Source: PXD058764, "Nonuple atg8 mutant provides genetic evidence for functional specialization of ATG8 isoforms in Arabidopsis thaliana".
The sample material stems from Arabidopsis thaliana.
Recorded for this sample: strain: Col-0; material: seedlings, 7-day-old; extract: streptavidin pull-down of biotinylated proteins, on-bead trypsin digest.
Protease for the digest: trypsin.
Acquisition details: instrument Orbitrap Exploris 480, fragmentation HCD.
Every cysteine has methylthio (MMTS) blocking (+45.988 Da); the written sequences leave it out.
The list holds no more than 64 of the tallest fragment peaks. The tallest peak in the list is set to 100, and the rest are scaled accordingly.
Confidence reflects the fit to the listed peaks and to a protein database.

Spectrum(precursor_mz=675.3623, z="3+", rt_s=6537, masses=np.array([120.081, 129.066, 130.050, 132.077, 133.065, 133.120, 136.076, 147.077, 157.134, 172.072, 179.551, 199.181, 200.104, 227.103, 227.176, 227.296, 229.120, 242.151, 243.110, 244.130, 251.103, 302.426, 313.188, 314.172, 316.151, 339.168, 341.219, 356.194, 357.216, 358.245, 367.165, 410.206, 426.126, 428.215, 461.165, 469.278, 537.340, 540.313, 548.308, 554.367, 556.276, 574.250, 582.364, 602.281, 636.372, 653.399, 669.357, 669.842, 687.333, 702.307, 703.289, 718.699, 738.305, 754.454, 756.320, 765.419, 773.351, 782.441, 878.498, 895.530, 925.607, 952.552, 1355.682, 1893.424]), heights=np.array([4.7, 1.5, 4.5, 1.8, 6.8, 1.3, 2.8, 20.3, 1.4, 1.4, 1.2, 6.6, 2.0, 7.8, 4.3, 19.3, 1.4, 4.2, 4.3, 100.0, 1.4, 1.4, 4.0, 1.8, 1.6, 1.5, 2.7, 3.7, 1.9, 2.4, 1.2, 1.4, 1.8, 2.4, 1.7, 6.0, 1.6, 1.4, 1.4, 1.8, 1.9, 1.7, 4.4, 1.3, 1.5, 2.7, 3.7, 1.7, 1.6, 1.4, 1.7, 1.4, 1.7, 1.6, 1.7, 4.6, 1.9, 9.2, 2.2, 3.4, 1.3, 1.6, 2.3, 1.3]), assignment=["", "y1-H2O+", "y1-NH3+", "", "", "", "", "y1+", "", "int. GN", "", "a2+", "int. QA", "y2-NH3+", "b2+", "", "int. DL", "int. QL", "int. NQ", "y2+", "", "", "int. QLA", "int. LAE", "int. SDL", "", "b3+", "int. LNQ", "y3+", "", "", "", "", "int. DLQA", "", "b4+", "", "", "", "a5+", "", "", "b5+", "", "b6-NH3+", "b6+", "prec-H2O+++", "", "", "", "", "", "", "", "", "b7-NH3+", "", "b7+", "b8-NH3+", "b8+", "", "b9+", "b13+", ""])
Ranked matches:
1. LLNQLAEIGNSSDLQALPQ, 99%
PTMs: none | Monoisotopic mass: 2023.0586 Da | Error: +3.2 ppm | Backbone bonds with an ion: 12 of 18 | Observed mass: 2023.065 Da | Residues the ladder does not order: N10-D13, L14-A16